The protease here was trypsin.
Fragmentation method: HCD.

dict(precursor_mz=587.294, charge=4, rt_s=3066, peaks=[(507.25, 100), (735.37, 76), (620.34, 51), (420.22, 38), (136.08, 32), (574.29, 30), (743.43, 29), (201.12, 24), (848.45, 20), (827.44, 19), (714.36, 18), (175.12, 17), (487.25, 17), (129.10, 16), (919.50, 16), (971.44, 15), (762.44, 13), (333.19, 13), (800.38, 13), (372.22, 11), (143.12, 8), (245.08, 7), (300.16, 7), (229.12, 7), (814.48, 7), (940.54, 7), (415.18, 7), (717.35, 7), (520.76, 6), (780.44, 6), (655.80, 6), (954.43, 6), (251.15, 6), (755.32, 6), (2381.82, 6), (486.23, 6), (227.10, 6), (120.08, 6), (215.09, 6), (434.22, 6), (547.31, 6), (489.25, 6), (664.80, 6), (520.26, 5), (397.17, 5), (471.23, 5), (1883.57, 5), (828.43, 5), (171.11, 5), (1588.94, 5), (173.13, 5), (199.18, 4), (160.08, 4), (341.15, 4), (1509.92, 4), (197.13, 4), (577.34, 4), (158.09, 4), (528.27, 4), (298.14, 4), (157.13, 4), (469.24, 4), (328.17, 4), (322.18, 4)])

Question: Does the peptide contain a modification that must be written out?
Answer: None.

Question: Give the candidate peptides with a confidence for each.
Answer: GSDKVSPENGLEDVAIDLSSSAR
Probability: 99%

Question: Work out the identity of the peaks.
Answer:
- 143.12: internal GL-CO
- 158.09: y1-NH3+
- 171.11: internal GL
- 173.13: internal LS-CO
- 175.12: y1+
- 201.12: internal LS
- 227.10: internal PE
- 229.12: internal ID
- 245.08: internal ED
- 300.16: internal GLE
- 333.19: y3+
- 341.15: internal PEN
- 415.18: internal GLED
- 420.22: y4+
- 469.24: b5-H2O+
- 486.23: b10++
- 487.25: b5+
- 489.25: y5-H2O+
- 507.25: y5+
- 574.29: b6+
- 620.34: y6+
- 655.80: b13-H2O++
- 664.80: b13++
- 717.35: y7-H2O+
- 735.37: y7+
- 800.38: b8+
- 848.45: y8+
- 971.44: b10+

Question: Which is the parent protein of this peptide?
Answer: Visual system homeobox 1 (VSX1, Q9NZR4), residues 311 to 333.

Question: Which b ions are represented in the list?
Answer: b5, b6, b8, b10 and b13.